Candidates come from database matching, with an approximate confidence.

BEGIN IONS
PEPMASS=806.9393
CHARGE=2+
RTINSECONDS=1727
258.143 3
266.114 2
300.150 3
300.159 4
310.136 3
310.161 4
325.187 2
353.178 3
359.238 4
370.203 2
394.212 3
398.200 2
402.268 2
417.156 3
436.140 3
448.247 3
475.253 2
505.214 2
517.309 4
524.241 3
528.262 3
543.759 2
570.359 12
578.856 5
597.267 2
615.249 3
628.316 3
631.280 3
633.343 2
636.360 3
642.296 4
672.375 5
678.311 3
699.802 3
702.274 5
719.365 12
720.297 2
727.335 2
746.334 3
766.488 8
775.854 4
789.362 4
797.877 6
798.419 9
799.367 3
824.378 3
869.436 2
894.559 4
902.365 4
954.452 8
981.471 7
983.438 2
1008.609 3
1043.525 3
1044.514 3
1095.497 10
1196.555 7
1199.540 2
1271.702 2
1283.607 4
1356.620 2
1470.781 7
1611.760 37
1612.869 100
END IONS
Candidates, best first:
1) AAEADFNKPVPAAALK - 0.90
Molecular formula: C73H117N19O22 | Theoretical neutral mass: 1611.8621 Da | Precursor mass error: +1.2 ppm | Intensity explained: 41% | Bonds covered: 6 of 15 | From protein: Beta-galactosidase (CCNA_02891, A0A0H3CBS5) | Position in protein: 305-320 | Protein's organism: Caulobacter vibrioides
Fragment annotation:
402.27	y(4)
570.36	y(6)
702.27	b(7)-17
766.49	y(8)
798.42	p-17^2
894.56	y(9)
1008.61	y(10)
1043.53	b(10)
1470.78	y(14)
1612.87	p
Likely co-fragmented peptide: VGTASTNDFSDASLAR/2 at m/z 806.38, with b(3) 258.14, y(3) 359.24, y(5) 517.31, y(7) 719.37, y(10) 1095.50

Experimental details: Biological source: Caulobacter vibrioides NA1000. Conditions of this sample: strain: NA1000; material: whole cells. The protease here was trypsin. Data acquired on timsTOF Pro.